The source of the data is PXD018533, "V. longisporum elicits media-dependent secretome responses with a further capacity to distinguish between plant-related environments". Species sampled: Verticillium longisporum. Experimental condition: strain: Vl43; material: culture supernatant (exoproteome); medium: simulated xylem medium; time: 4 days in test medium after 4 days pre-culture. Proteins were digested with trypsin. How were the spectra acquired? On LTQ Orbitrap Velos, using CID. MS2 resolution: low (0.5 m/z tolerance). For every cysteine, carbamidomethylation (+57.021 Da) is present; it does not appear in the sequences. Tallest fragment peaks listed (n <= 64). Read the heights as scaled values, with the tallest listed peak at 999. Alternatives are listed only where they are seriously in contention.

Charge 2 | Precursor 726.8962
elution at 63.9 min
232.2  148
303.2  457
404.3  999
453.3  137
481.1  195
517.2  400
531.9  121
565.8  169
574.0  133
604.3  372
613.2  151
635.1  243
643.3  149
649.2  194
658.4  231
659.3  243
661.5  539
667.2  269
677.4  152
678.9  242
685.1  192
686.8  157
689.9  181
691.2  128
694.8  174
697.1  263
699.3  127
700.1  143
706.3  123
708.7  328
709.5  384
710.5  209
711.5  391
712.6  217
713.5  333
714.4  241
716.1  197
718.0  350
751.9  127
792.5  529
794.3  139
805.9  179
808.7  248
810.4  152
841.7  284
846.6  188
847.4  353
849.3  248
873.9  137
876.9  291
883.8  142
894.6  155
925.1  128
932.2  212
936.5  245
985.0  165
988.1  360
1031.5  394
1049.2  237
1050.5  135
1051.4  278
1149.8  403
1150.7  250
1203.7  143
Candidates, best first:
* AAFLELFGSLTAGR, 99%
Mods: none
Chemical formula: C67H105N17O19
Theoretical neutral mass: 1451.7773 Da
Error: +0.4 ppm
Bonds covered: 7 of 13
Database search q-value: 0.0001
Observed mass: 1451.778 Da
Order taken from the database: A1-L4, E5-F7, G13-R14
Fragment matches: 232.2 -> y2, 303.2 -> y3, 404.3 -> y4, 517.2 -> y5, 604.3 -> y6, 661.5 -> y7, 1050.5 -> y10, 792.5 -> b7, 849.3 -> b8, 936.5 -> b9, 1031.5 -> b10-H2O, 1203.7 -> b12-H2O, 718.0 -> prec-H2O++